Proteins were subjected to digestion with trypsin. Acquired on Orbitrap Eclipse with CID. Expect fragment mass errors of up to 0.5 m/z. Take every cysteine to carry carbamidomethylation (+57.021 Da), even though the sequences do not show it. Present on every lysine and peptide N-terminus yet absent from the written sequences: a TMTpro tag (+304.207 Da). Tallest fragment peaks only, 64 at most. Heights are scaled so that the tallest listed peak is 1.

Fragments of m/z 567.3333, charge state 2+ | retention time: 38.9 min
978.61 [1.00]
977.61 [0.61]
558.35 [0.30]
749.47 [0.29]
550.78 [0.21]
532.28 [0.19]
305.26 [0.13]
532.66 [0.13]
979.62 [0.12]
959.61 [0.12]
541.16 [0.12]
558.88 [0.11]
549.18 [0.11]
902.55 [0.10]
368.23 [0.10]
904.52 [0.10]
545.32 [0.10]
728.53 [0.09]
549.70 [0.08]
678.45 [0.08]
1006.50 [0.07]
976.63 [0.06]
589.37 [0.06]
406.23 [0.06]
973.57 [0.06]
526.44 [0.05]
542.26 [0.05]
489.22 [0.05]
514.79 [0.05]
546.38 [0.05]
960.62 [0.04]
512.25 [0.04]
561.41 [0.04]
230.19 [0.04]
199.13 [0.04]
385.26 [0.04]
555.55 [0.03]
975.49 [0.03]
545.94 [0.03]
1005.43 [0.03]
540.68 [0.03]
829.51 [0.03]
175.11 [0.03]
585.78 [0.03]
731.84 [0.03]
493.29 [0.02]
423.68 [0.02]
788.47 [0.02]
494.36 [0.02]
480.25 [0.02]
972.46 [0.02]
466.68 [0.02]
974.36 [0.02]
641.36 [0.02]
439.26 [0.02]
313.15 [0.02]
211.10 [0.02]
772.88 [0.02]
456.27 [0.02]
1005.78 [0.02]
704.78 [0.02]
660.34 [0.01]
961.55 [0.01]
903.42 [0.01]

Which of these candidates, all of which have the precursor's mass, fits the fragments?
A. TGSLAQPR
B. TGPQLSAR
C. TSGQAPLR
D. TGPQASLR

TSGQAPLR, labeled C. Ion types: b and y; matched: 5 for A, 4 for B, 11 for C and 4 for D.

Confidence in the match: 99%
Explained peaks: y1 at 175.11, y3-17 at 368.23, y3 at 385.26, b1 at 406.23, b2 at 493.29, b3-18 at 532.28, precursor-18(2+) at 558.35, y6 at 641.36, b4 at 678.45, y7 at 728.53, b5 at 749.47, b6-17 at 829.51, b7 at 959.61, b7 13C at 960.62